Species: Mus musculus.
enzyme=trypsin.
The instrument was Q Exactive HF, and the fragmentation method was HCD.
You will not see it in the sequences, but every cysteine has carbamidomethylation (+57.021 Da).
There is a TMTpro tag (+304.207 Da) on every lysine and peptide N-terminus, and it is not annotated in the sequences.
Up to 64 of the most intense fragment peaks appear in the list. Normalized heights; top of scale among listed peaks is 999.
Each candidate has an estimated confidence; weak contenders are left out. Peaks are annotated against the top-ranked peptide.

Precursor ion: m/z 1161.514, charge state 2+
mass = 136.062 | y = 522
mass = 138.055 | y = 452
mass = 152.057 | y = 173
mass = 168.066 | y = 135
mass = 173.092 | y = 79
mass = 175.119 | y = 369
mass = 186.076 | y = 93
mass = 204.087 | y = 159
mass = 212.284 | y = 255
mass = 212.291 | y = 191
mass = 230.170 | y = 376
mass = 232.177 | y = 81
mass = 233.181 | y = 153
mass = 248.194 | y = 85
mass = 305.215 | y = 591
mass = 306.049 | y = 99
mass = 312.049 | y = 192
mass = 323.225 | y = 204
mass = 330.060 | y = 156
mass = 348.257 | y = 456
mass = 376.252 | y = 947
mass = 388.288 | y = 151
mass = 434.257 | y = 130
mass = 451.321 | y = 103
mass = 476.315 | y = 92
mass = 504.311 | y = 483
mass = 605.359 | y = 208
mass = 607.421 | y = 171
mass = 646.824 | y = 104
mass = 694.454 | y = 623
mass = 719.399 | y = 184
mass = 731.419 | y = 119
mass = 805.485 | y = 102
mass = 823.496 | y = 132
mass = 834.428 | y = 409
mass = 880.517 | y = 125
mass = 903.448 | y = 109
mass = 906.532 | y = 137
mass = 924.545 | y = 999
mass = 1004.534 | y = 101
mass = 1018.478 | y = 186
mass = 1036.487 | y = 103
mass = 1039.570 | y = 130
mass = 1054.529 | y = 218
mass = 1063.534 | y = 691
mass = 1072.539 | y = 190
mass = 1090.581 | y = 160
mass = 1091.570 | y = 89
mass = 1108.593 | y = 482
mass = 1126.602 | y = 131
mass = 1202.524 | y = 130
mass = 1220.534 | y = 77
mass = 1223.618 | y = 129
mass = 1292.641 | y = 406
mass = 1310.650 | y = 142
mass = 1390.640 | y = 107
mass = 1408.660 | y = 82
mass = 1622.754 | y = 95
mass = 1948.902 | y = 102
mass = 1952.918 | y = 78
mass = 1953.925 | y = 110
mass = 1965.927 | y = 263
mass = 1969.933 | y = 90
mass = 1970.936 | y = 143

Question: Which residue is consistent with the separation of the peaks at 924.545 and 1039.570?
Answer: For a gap of 115.025, the match is aspartate (D), with residue mass 115.027.

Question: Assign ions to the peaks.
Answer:
y(1): 175.119
y(2): 607.421
y(3): 694.454
y(4): 823.496
y(5): 924.545
y(6): 1039.570
b(1): 376.252
b(2): 504.311
b(3): 605.359
b(4): 719.399
b(5): 834.428
y(4)-H2O: 805.485
y(5)-H2O: 906.532
y(7)-H3PO4: 1108.593
y(8)-H3PO4: 1223.618
b(6)-H3PO4: 903.448
b(7)-H3PO4: 1018.478
a(1): 348.257
a(2): 476.315
intact tag: 305.215

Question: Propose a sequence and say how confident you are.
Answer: AQTNDS(ph)DS(ph)DTESKR - 90% or AQTNDS(ph)DSDT(ph)ESKR - 10%
The doubt is over which residue is modified.

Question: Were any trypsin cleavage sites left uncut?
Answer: Missed cleavages: 1; C-terminal to K13.

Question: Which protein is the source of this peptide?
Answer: Chromodomain-helicase-DNA-binding protein 2 (Chd2, E9PZM4), residues 1080 to 1093.

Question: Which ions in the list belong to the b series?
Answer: b1, b2, b3, b4 and b5.